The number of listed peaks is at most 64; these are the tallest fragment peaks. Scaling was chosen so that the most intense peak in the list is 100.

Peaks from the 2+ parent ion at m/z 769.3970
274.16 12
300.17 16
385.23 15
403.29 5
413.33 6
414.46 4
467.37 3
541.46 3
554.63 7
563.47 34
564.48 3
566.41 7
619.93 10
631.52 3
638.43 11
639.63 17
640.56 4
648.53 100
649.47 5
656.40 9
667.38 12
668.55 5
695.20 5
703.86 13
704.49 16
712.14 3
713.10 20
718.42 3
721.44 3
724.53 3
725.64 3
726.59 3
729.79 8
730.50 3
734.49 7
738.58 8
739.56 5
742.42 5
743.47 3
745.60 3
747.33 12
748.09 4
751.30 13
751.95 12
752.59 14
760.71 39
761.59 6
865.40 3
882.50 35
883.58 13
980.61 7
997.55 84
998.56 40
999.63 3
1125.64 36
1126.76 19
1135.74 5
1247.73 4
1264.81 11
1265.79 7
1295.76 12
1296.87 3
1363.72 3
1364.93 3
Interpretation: IEGLKDNTTYEVR (0.99)
Modifications: none
Precursor error: +0.7 ppm
Order not shown by the fragments: N7-T8
Interpreted peaks: y2 (274.16); y3 (403.29); y4 (566.41); y5 (667.38); y7 (882.50); y8 (997.55); y9 (1125.64); y9^2 (563.47); y10^2 (619.93); y11 (1295.76); y11^2 (648.53); y12^2 (713.10); b3 (300.17); b4 (413.33); b5 (541.46); b6 (656.40); b10 (1135.74); b11 (1264.81); b12 (1363.72); y7-NH3 (865.40); y11-H2O^2 (639.63); b6-H2O (638.43); b7-H2O (752.59); b11-NH3 (1247.73); precursor-H2O^2 (760.71); y5 isotope (668.55); y7 isotope (883.58); y8 isotope (998.56); y9 isotope (1126.76); b11 isotope (1265.79); y11 isotope (1296.87)

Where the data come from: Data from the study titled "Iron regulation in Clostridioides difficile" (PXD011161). Origin (species): Clostridioides difficile 050-P50-2011. Experimental condition: material: cells (cytoplasmic proteome); genotype: wild type; treatment: low iron; dose: 0.2 µM iron; time: exponential growth phase; medium: Clostridium difficile minimal medium (CDMM). The peptides result from digestion with trypsin. Precursors were fragmented using CID; instrument: LTQ Orbitrap Elite. MS2 resolution: low (0.5 m/z tolerance).